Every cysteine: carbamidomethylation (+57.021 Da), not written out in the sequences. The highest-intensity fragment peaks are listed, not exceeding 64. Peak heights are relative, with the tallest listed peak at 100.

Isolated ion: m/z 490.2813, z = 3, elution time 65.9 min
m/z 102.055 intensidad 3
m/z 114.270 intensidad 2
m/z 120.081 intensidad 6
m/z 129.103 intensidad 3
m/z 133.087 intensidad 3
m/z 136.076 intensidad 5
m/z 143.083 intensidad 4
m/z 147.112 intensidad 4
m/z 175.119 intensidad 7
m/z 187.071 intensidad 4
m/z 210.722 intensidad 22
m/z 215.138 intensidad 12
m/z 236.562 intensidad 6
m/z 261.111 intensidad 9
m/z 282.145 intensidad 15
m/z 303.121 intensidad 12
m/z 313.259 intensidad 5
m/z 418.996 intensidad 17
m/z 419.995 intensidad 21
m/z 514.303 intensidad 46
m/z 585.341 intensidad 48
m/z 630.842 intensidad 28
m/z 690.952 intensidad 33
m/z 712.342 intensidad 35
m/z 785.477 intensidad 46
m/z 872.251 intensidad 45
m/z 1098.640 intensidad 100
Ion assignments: y1 +R = 175.119, y6 = 785.477, y8++ +LE = 514.303, y9 +A = 1098.640, y10++ +A = 585.341, b2 +EG = 187.071, b3-H2O = 282.145, a1 = 102.055, imm. F = 120.081
Top hit: EGLAALEPFLRPR
Confidence: 99%
Modified residues: none
Monoisotopic mass: 1467.8198 Da
Error: +1.5 ppm
Matched intensity: 51%
Bonds covered: 6 of 12
From protein: Uncharacterized protein (CHLRE_01g057061v5, A0A2K3E8F3)
Residues: 713-725
Protein's organism: Chlamydomonas reinhardtii

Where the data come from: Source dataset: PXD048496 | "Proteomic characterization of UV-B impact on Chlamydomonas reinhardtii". Sample organism: Chlamydomonas reinhardtii. Experimental condition: material: cells, membrane-enriched pellet; treatment: control (UV-B blocked); time: 16 h; medium: High Salt Medium. Proteolytic enzyme: trypsin. MS used: Q Exactive HF.